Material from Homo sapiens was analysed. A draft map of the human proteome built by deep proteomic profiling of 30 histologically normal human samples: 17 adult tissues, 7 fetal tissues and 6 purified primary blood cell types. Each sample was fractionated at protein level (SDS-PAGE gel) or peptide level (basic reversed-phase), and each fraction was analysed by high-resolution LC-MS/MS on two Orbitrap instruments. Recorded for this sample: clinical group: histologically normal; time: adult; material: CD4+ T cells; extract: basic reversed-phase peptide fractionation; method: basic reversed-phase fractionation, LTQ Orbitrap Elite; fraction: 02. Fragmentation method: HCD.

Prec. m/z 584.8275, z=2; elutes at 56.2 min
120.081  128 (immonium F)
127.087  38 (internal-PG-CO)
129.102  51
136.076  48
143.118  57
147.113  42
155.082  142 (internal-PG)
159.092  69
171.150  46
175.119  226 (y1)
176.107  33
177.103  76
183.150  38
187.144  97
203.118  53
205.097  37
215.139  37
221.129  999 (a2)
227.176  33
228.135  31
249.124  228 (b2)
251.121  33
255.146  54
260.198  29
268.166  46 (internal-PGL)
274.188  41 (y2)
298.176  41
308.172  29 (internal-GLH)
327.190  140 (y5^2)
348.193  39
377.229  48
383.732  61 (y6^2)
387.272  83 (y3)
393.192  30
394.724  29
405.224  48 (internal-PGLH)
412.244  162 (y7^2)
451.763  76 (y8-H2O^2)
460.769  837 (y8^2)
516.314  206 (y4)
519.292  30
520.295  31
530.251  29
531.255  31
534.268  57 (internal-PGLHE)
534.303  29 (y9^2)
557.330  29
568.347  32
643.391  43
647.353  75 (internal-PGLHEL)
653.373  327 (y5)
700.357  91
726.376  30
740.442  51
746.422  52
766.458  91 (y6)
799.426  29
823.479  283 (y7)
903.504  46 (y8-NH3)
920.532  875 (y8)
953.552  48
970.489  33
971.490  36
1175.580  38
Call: TFPGLHELVR (99%)
Modified residues: none | Formula: C54H85N15O14 | Intensity explained: 76% | Bonds covered: 9 of 9 | From protein: Tyrosine-protein kinase Lck (LCK, P06239) | Location: 198-207 | Organism: Homo sapiens | Measured neutral mass: 1167.640 Da